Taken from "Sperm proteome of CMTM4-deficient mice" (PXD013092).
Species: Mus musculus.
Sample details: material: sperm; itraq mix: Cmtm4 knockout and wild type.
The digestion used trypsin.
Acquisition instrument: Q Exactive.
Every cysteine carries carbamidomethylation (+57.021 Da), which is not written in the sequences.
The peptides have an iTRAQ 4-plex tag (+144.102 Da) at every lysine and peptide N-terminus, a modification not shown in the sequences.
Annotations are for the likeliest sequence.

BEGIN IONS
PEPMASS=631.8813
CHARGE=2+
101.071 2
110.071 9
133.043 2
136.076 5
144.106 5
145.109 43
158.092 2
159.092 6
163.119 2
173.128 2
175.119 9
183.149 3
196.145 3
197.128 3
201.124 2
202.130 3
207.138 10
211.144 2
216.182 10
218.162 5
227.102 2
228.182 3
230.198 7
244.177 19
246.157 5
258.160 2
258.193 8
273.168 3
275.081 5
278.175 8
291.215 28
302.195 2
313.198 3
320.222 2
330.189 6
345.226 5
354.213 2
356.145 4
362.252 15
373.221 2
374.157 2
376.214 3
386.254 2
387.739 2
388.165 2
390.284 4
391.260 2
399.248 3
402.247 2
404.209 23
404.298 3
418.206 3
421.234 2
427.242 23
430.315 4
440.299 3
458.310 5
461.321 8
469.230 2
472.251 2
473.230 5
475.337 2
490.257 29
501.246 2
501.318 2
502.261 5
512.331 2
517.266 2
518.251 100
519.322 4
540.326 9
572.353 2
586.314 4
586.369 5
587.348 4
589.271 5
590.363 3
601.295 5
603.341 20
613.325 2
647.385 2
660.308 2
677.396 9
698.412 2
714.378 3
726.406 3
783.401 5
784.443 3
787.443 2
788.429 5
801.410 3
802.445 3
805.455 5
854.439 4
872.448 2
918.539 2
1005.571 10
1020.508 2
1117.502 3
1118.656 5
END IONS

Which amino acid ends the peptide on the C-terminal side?
Lysine, K.

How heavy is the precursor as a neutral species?
1261.748 Da, i.e. (m/z − 1.00728) × 2.

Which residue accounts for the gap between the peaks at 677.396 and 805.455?
Delta = 128.059; match: glutamine (Q) (residue mass 128.059).

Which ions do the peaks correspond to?
291.22 = y1+ | 362.25 = y2+ | 461.32 = y3+ | 590.36 = y4+ | 677.40 = y5+ | 805.46 = y6+ | 918.54 = y7+ | 1005.57 = y8+ | 258.19 = b1+ | 345.23 = b2+ | 458.31 = b3+ | 586.37 = b4+ | 802.45 = b6+ | 572.35 = y4-H2O+ | 787.44 = y6-H2O+ | 788.43 = y6-NH3+ | 440.30 = b3-H2O+ | 230.20 = a1+ | 430.32 = a3+ | 101.07 = immonium Q | 145.11 = intact tag

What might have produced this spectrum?
ISLQSEVAK (0.99)